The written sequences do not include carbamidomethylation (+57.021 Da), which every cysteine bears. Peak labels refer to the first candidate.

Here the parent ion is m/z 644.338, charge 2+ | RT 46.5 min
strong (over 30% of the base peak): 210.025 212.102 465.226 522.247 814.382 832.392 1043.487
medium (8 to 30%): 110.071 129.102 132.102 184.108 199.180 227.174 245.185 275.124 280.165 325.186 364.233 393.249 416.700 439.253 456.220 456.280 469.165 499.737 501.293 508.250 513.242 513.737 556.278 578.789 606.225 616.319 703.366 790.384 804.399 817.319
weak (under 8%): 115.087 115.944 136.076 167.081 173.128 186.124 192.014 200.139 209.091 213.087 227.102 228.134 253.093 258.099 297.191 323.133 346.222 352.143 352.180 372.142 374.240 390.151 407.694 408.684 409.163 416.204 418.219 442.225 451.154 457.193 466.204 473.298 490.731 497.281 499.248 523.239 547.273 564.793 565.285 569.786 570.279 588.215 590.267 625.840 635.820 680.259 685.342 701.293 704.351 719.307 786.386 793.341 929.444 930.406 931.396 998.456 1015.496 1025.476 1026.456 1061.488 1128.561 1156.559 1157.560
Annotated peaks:
832.392,b(7)
212.102,int. PN
1043.487,b(9)
522.247,b(9)^2
465.226,b(8)^2
814.382,b(7)-H2O
199.180,a(2)
245.185,y(2)
325.186,int. PNL
616.319,b(5)
364.233,b(3)
578.789,b(10)^2
456.280,y(4)
513.737,b(9)-NH3^2
439.253,y(4)-NH3
184.108,int. PN-CO
110.071,immonium H
416.700,b(7)^2
501.293,b(4)
227.174,b(2)
469.165,int. HDSE
804.399,a(7)
456.220,b(8)-H2O^2
275.124,int. HH
513.242,b(9)-H2O^2
132.102,y(1)
1026.456,b(9)-NH3
228.134,int. NL
390.151,int. HHD
473.298,a(4)
200.139,int. NL-CO
1025.476,b(9)-H2O
685.342,b(6)-H2O
1157.560,y(10)-NH3
407.694,b(7)-H2O^2
1015.496,a(9)
635.820,prec-NH3^2
1061.488,y(9)
569.786,b(10)-H2O^2
570.279,b(10)-NH3^2
227.102,int. EP
929.444,b(8)
346.222,b(3)-H2O
352.180,b(6)^2
253.093,int. HD
209.091,int. EP-H2O
Peptide call: IIHHDSEPNLL
ID confidence: 99%
Modifications: none
Formula: C57H90N16O18
Calculated monoisotopic mass: 1286.6619 Da
Explained intensity: 69%
From protein: AP-2 complex subunit alpha-2 (AP2A2, O94973)
Position in protein: 316-326
Measured neutral mass: 1286.661 Da
Order not fixed by the main ion series: none

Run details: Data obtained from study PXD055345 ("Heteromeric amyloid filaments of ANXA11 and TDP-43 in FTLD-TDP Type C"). Biological source: Homo sapiens. Sarkosyl-insoluble filaments, HFIP disassembly, urea, reduction/alkylation, chymotrypsin digestion, STAGE-tip fractionation (5-60% MeCN), nanoLC C18, Q Exactive Plus, DDA top15. Experimental condition: material: prefrontal cortex, sarkosyl-insoluble filament extract; clinical group: FTLD-TDP type C; extract: sarkosyl-insoluble, chymotrypsin digest; fraction: 2. Proteins were digested with chymotrypsin. The peptide ions were fragmented by HCD; the mass spectrometer was Q Exactive Plus.